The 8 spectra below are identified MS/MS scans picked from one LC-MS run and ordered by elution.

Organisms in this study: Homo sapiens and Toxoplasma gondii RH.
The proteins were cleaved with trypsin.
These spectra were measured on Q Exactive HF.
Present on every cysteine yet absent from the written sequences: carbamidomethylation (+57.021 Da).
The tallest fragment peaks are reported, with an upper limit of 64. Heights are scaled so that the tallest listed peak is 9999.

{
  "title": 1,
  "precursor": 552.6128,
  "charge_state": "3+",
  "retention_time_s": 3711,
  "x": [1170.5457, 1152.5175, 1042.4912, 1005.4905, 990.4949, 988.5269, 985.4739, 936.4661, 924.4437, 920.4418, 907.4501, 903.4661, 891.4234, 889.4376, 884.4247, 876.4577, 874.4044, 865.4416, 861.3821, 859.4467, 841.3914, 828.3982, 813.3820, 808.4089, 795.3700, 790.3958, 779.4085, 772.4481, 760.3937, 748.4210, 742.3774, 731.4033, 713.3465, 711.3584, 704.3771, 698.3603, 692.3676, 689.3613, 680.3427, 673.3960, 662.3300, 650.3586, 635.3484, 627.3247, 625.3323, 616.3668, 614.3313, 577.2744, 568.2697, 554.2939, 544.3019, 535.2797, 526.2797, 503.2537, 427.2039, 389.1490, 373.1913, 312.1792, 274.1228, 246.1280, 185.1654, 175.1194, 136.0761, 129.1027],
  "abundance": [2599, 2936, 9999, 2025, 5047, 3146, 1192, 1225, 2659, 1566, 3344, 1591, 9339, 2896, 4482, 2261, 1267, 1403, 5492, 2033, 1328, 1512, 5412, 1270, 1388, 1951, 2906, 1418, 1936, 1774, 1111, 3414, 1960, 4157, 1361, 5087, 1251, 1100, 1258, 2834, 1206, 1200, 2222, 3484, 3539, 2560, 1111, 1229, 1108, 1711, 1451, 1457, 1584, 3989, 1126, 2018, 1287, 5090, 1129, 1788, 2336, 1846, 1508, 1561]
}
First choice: VLCLQGTADATVDHR
Reliability: 99%
Mods: only the fixed ones
Elemental formula: C68H114N22O24S
Backbone bonds with an ion: 12 of 14
Protein match: Acylglycerol lipase, putative (BN1205_106660, B6KR46)
Labelled peaks:
- y1+, 175.1194
- a2+, 185.1654
- y2+, 312.1792
- b3+, 373.1913
- y3+, 427.2039
- y4+, 526.2797
- y11-NH3++, 577.2744
- b5+, 614.3313
- y5+, 627.3247
- y6-H2O+, 680.3427
- y6+, 698.3603
- y7-H2O+, 795.3700
- y7+, 813.3820
- y8+, 884.4247
- y9+, 985.4739
- y10+, 1042.4912
- y11+, 1170.5457

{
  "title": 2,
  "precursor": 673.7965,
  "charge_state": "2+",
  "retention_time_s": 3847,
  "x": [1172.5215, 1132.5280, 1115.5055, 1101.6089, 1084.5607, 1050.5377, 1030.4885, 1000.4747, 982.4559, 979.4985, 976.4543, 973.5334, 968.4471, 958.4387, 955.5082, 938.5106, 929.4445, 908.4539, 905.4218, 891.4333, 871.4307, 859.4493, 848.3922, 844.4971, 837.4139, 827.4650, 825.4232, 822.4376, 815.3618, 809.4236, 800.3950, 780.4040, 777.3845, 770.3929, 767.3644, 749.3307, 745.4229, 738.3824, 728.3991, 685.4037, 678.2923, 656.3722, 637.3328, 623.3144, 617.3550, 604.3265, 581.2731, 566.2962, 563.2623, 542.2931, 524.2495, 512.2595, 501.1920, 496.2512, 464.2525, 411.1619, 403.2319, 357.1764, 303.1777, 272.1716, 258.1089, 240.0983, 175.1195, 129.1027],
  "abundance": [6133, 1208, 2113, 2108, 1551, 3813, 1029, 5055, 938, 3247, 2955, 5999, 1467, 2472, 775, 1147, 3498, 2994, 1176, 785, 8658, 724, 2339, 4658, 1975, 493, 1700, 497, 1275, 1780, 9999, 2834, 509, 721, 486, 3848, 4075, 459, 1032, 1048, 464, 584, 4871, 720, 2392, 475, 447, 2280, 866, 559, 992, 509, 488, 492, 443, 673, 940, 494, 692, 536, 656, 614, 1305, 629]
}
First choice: SSGDEAYAYLDR
Reliability: 99%
Mods: none
Elemental formula: C57H83N15O23
Backbone bonds with an ion: 9 of 11
Protein match: Acylglycerol lipase, putative (BN1205_106660, B6KR46)
Labelled peaks:
- y1+, 175.1195
- y3+, 403.2319
- y4+, 566.2962
- y5+, 637.3328
- y6+, 800.3950
- y7+, 871.4307
- y8-H2O+, 982.4559
- y8+, 1000.4747
- y9+, 1115.5055
- y10+, 1172.5215
Probably mixed in: DGAQEVQTVIER, 2+, precursor 672.84. Ions: b5+ 501.1920, y6+ 745.4229, y7+ 844.4971, y8+ 973.5334

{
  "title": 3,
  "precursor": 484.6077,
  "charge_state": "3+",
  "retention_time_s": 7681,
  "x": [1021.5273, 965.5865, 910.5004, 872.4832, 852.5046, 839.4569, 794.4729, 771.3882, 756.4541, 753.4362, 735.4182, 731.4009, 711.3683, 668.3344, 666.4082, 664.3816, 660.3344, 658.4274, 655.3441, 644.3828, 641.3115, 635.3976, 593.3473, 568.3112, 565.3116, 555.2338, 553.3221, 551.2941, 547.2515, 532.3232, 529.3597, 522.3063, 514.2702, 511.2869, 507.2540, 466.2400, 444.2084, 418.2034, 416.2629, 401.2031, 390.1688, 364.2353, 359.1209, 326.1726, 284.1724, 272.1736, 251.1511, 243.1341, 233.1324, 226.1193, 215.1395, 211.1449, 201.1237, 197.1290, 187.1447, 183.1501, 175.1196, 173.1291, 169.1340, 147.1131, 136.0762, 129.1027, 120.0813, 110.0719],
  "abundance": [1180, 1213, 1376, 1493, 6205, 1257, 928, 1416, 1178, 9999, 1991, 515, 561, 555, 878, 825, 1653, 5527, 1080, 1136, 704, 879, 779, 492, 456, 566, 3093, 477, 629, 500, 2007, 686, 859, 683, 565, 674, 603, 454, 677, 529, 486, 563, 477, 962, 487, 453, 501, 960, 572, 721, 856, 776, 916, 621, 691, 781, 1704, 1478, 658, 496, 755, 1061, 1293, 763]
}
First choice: M[+15.9949]LEPLVSLHQLR
Reliability: 99%
Mods: oxidation on M1
Elemental formula: C64H110N18O18S
Backbone bonds with an ion: 8 of 11
Labelled peaks:
- immonium H, 110.0719
- y1+, 175.1196
- b2-CH4SO+, 197.1290
- a2+, 233.1324
- b3-CH4SO+, 326.1726
- b3+, 390.1688
- y3+, 416.2629
- internal-SLHQ, 466.2400
- y4+, 553.3221
- y11-NH3++, 644.3828
- y5+, 666.4082
- y6-H2O+, 735.4182
- y6+, 753.4362
- y7+, 852.5046
- y8+, 965.5865

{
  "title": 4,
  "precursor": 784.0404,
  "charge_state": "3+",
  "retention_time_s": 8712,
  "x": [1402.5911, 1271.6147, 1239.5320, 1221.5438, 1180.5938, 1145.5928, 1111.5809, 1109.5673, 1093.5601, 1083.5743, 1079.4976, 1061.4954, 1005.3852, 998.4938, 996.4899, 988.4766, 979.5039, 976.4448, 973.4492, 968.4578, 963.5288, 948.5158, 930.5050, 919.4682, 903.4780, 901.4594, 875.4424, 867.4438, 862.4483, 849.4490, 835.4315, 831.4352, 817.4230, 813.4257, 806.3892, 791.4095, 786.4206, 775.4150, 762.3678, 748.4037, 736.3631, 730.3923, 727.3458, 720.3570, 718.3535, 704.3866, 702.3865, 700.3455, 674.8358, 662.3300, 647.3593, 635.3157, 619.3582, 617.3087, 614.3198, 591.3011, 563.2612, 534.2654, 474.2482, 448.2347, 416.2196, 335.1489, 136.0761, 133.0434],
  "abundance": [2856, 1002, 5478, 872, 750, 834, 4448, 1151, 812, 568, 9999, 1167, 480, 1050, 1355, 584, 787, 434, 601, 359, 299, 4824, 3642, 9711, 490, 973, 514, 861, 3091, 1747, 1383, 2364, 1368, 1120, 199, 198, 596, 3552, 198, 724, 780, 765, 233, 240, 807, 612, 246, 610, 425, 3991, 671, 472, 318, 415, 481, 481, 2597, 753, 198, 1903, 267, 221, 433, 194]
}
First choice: IPEHGLTTVYCCGSLVDLCR
Reliability: 99%
Mods: only the fixed ones
Elemental formula: C99H160N28O32S3
Backbone bonds with an ion: 14 of 19
Protein match: threonine--tRNA ligase (BN1205_007520, B9Q2S1)
Labelled peaks:
- immonium C(cam), 133.0434
- immonium Y, 136.0761
- y2+, 335.1489
- b8-H2O++, 416.2196
- y3+, 448.2347
- b5+, 534.2654
- y4+, 563.2612
- a6+, 619.3582
- internal-PEHGLT, 635.3157
- b6+, 647.3593
- y5+, 662.3300
- b7-H2O+, 730.3923
- b7+, 748.4037
- y6+, 775.4150
- b8-H2O+, 831.4352
- b8+, 849.4490
- y7+, 862.4483
- y8-H2O+, 901.4594
- y8+, 919.4682
- b9-H2O+, 930.5050
- b9+, 948.5158
- y9-H2O+, 1061.4954
- y9+, 1079.4976
- b10-H2O+, 1093.5601
- b10+, 1111.5809
- y10+, 1239.5320
- b11+, 1271.6147
- y11+, 1402.5911

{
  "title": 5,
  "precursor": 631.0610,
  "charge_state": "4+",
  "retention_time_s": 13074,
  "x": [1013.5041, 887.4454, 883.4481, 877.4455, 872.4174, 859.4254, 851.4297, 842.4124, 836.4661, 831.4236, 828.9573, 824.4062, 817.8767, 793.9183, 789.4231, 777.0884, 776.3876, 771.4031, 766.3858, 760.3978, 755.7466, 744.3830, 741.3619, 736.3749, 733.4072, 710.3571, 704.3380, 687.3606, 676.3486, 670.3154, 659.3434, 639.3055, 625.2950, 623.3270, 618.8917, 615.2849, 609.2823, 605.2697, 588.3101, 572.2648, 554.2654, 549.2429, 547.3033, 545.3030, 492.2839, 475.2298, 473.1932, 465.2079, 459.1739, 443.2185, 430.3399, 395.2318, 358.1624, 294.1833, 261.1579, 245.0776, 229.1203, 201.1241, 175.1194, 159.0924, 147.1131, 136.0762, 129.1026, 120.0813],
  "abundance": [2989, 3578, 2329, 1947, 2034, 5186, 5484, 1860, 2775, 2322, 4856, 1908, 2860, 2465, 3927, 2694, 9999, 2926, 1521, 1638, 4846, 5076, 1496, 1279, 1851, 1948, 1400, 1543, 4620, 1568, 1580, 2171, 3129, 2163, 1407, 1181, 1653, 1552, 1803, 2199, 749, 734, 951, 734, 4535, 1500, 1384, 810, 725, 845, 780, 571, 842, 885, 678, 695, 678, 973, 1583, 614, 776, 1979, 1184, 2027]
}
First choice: IDVDELADVAEREEINAM[+15.9949]PTFK
Reliability: 99%
Mods: oxidation on M18
Elemental formula: C108H173N27O40S
Backbone bonds with an ion: 12 of 21
Protein match: Thioredoxin (BN1205_013920, A0A0F7UN03)
Labelled peaks:
- immonium F, 120.0813
- y1-H2O+, 129.1026
- y1+, 147.1131
- a2+, 201.1241
- b2+, 229.1203
- y2+, 294.1833
- internal-DEL, 358.1624
- y3+, 395.2318
- b4+, 443.2185
- internal-DVDE, 459.1739
- y4+, 492.2839
- b5+, 572.2648
- y11++, 676.3486
- y6+, 710.3571
- y13-CH4SO++, 744.3830
- y13++, 776.3876
- y7+, 824.4062
- y15-CH4SO++, 851.4297
- y15++, 883.4481

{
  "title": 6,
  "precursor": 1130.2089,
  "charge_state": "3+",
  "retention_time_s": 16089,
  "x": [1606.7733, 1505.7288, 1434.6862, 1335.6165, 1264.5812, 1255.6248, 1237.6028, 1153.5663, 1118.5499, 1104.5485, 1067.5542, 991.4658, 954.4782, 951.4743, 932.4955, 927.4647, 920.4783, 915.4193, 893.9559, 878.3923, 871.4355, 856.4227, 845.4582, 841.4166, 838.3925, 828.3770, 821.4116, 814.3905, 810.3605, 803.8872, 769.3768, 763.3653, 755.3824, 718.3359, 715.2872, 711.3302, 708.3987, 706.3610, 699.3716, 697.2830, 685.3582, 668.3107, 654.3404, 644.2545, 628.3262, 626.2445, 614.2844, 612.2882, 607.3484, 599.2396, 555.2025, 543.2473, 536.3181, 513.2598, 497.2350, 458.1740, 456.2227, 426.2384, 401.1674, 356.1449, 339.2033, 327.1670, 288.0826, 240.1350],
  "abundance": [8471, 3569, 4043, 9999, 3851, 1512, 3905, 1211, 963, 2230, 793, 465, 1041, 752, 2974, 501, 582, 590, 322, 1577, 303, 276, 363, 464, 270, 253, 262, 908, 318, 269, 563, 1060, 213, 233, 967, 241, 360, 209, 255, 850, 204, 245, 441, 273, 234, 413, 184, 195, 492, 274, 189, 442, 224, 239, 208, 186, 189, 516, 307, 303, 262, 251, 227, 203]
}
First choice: GDDLGDAALSPAAVSIDDVTAVACGDSHTAFLTR
Reliability: 99%
Mods: only the fixed ones
Elemental formula: C142H226N40O54S
Backbone bonds with an ion: 18 of 33
Protein match: Regulator of chromosome condensation RCC1 (TGRH88_025140, A0A7J6KAV6)
Labelled peaks:
- internal-PAA, 240.1350
- b3+, 288.0826
- internal-SPAA, 327.1670
- internal-PAAV, 339.2033
- b4+, 401.1674
- internal-PAAVS, 426.2384
- y4+, 536.3181
- b6-H2O+, 555.2025
- y5+, 607.3484
- b7-H2O+, 626.2445
- b7+, 644.2545
- y12++, 668.3107
- b8-H2O+, 697.2830
- y6+, 708.3987
- b8+, 715.2872
- y15++, 803.8872
- b9-H2O+, 810.3605
- b9+, 828.3770
- y7+, 845.4582
- b10+, 915.4193
- y8+, 932.4955
- y10+, 1104.5485
- y22++, 1153.5663
- y24++, 1237.6028
- y11+, 1264.5812
- y12+, 1335.6165
- y13+, 1434.6862
- y14+, 1505.7288
- y15+, 1606.7733

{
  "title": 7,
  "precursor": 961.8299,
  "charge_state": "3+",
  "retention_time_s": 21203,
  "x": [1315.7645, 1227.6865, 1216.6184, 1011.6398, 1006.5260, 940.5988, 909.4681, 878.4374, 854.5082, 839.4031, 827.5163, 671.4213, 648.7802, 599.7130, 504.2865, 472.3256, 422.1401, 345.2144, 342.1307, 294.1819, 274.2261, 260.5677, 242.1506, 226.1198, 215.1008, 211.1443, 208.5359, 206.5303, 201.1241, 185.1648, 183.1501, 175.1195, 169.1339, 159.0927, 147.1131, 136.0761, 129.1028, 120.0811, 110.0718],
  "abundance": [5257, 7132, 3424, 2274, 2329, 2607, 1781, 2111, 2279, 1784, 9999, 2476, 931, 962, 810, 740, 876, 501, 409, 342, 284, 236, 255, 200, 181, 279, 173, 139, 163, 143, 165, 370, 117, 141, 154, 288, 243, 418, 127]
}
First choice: KNPTGDAEEAATEAALSSEALGVAQALLR
Reliability: 90%
Mods: none
Elemental formula: C121H203N35O46
Backbone bonds with an ion: 6 of 28
Labelled peaks:
- y1+, 175.1195
- internal-LS, 201.1241
- b2-NH3+, 226.1198
- internal-ALG, 242.1506
- y4+, 472.3256
- y6+, 671.4213
- y8+, 827.5163
- y9+, 940.5988
- y10+, 1011.6398

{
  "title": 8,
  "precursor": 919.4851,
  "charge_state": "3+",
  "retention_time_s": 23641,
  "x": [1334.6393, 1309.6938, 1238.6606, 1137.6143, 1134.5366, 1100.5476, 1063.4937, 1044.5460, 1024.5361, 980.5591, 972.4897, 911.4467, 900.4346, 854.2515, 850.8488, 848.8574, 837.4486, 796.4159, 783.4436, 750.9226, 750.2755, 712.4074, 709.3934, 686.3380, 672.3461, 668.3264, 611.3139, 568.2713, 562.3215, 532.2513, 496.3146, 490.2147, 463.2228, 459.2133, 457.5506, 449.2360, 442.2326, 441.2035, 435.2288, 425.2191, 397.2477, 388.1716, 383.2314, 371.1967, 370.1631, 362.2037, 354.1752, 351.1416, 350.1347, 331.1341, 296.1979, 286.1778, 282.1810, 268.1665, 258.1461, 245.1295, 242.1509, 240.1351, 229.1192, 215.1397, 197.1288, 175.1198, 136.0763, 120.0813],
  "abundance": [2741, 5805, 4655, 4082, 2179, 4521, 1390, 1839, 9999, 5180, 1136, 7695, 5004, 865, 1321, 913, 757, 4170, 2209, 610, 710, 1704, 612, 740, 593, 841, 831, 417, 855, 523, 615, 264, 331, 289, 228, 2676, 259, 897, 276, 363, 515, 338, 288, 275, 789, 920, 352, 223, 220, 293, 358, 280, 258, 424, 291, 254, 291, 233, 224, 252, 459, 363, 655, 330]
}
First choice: LSPVVSSTDVDYAIATLLDSFISSQK
Reliability: 99%
Mods: none
Elemental formula: C123H198N28O43
Backbone bonds with an ion: 14 of 25
Protein match: DNA replication licensing factor MCM2 (BN1205_030920, A0A125YWU4)
Labelled peaks:
- immonium F, 120.0813
- immonium Y, 136.0763
- internal-PV, 197.1288
- internal-TL, 215.1397
- internal-LD, 229.1192
- y2-NH3+, 258.1461
- internal-VVS-H2O, 268.1665
- internal-VVS, 286.1778
- internal-PVV, 296.1979
- internal-DYA, 350.1347
- y3+, 362.2037
- internal-SPVV, 383.2314
- b4+, 397.2477
- y4+, 449.2360
- internal-DYAI, 463.2228
- b5+, 496.3146
- y5+, 562.3215
- y11-NH3++, 611.3139
- y6+, 709.3934
- y7+, 796.4159
- y8+, 911.4467
- y9+, 1024.5361
- b11+, 1100.5476
- y10+, 1137.6143
- y11+, 1238.6606
- y12+, 1309.6938
- b13+, 1334.6393